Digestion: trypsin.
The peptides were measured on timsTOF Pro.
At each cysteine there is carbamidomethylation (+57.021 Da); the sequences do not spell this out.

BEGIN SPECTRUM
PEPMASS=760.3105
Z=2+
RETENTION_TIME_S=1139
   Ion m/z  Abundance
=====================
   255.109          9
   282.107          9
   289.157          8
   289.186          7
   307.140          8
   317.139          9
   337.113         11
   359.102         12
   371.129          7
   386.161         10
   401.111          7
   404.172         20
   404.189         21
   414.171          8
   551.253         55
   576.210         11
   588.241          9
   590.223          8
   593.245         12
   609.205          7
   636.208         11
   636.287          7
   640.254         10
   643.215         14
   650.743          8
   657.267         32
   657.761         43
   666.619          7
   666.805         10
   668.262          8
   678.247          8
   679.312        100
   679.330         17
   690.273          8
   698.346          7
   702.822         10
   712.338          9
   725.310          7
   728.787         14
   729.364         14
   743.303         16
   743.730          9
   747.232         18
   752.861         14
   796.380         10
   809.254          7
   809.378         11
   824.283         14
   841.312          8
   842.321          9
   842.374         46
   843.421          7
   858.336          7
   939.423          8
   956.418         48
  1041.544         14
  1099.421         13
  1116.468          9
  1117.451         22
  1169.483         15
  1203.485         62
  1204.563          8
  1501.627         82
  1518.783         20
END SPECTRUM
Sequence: STQSCNYQFDNR
Probability correct: 99%
Modified residues: only the fixed ones | Monoisotopic mass: 1518.6158 Da | Mass error: -6.1 ppm | Intensity explained: 47% | Bonds covered: 8 of 11 | Measured neutral mass: 1518.606 Da | Residues whose order the peaks leave open: S1-Q3, N11-R12
Matched peaks: 289.157 y2, 386.161 b4-18, 404.172 b4, 404.189 y3, 551.253 y4, 593.245 y9-18^2, 657.267 y10-18^2, 657.761 y10-17^2, 678.247 b6, 679.312 y5, 824.283 b7-17, 841.312 b7, 842.374 y6, 956.418 y7, 1099.421 b9-17, 1203.485 y9